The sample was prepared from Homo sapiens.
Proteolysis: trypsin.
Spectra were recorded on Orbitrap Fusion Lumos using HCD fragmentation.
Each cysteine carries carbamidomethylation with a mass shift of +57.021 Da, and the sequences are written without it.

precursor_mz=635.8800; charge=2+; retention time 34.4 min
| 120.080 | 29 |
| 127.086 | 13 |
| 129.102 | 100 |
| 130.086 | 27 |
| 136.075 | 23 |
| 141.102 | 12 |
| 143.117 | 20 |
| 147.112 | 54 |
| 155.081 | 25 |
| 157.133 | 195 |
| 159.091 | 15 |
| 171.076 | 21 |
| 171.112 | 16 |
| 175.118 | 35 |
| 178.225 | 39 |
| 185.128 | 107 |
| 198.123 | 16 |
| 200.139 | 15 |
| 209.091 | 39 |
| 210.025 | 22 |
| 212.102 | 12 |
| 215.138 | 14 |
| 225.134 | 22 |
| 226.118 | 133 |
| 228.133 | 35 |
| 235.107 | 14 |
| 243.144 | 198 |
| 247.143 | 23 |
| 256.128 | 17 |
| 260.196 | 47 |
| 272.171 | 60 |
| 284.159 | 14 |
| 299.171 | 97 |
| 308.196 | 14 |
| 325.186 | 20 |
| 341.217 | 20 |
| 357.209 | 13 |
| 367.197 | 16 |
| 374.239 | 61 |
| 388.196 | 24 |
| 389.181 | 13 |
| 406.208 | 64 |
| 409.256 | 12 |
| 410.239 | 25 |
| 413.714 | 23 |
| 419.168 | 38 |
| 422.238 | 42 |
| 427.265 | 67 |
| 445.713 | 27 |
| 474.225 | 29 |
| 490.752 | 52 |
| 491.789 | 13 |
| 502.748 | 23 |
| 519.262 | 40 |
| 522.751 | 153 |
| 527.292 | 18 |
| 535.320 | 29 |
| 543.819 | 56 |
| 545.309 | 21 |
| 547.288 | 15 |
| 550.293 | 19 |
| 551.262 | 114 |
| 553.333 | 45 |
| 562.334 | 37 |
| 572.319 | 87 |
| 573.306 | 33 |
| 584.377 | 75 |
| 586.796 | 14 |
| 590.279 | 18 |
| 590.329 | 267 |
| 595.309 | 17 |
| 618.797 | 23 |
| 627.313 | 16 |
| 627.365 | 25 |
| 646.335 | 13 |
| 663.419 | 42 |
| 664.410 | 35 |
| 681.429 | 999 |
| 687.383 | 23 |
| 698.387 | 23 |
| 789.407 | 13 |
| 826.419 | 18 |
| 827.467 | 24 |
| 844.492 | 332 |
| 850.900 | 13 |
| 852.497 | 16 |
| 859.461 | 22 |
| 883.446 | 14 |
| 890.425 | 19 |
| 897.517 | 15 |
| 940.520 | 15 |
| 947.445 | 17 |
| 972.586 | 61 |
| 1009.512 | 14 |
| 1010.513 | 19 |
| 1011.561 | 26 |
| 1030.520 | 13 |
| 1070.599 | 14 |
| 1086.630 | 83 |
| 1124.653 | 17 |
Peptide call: AINKYPPINLK
How sure: 99%
Elemental formula: C60H99N15O15
Mass error: +0.7 ppm
Share of listed intensity explained: 67%
Bonds covered: 8 of 10
Source protein: Collagen alpha-6(VI) chain (COL6A6, A6NMZ7)
Protein positions: 2169-2179
Measured neutral mass: 1269.745 Da
Order not fixed by the main ion series: A1-I2, P7-I8
Identified fragments: {"129.102": "y(1)-H2O", "130.086": "y(1)-NH3", "136.075": "imm. Y", "147.112": "y(1)", "157.133": "a(2)", "185.128": "b(2)", "200.139": "int IN-CO", "228.133": "int IN", "243.144": "int NK", "260.196": "y(2)", "299.171": "b(3)", "308.196": "int PPI", "325.186": "int PIN", "341.217": "y(6) 2+", "357.209": "y(3)-NH3", "374.239": "y(3)", "406.208": "int NKY", "409.256": "b(4)-H2O", "410.239": "b(4)-NH3", "422.238": "int PPIN", "427.265": "b(4)", "535.320": "int PPINL", "543.819": "y(9) 2+", "562.334": "a(5)", "572.319": "b(5)-H2O", "573.306": "b(5)-NH3", "584.377": "y(5)", "590.329": "b(5)", "627.365": "prec-NH3 2+", "681.429": "y(6)", "687.383": "b(6)", "827.467": "y(7)-NH3", "844.492": "y(7)", "897.517": "b(8)", "972.586": "y(8)", "1011.561": "b(9)", "1086.630": "y(9)", "1124.653": "b(10)"}